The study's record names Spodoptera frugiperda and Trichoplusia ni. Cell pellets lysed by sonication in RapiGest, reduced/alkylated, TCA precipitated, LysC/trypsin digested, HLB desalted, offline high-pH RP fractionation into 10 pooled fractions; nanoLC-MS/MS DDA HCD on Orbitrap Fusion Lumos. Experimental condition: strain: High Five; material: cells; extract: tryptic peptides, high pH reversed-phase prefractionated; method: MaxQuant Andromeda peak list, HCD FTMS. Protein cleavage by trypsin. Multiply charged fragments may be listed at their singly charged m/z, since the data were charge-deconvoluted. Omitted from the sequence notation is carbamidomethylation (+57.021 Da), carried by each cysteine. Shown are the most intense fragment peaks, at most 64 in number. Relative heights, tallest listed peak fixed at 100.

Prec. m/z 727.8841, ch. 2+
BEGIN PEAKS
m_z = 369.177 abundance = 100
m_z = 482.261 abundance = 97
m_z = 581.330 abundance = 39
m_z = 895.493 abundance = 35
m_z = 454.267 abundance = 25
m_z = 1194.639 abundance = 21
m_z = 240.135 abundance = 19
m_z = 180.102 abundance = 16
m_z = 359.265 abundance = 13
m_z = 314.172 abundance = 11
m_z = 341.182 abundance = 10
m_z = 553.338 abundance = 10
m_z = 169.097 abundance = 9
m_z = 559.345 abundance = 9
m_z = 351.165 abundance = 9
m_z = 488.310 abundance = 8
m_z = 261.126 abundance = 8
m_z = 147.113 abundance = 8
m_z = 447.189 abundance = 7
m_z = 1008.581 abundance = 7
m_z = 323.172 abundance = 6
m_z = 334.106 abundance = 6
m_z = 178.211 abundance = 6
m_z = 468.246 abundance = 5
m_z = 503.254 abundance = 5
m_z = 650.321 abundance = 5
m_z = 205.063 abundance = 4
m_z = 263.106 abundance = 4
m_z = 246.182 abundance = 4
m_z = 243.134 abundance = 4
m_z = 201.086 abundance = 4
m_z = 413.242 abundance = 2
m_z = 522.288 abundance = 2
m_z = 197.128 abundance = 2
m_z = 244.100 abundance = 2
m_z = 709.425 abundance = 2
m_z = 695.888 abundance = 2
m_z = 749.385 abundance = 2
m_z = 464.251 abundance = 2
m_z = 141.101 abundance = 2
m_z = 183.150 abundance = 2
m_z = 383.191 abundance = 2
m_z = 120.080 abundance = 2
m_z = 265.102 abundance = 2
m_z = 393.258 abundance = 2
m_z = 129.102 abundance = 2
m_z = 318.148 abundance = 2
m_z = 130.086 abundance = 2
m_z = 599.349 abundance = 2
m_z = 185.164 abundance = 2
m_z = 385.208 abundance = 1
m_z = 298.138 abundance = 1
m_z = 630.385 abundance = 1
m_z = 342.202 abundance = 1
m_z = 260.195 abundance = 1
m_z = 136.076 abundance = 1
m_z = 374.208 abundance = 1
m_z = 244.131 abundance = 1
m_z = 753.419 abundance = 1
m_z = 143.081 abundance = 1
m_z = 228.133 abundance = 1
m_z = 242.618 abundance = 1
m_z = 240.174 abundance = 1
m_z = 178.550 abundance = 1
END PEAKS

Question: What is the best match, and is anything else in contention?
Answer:
1. IM(ox)GEIPYIEFVK, probability 99%

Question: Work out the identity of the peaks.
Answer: 895.493 is y7, 1194.639 is y10, 261.126 is b2, 147.113 is y1, 447.189 is b4, 1008.581 is y8, 246.182 is y2, 522.288 is y4, 197.128 is b2-CH4SO, 695.888 is p-CH4SO 2+, 383.191 is b4-CH4SO, 120.080 is imm(F), 129.102 is y1-H2O, 318.148 is b3, 130.086 is y1-NH3, 136.076 is imm(Y)

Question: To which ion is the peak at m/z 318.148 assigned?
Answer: The ion at m/z 318.148 is b3, corresponding to the first 3 residues (IMG), charge 1+.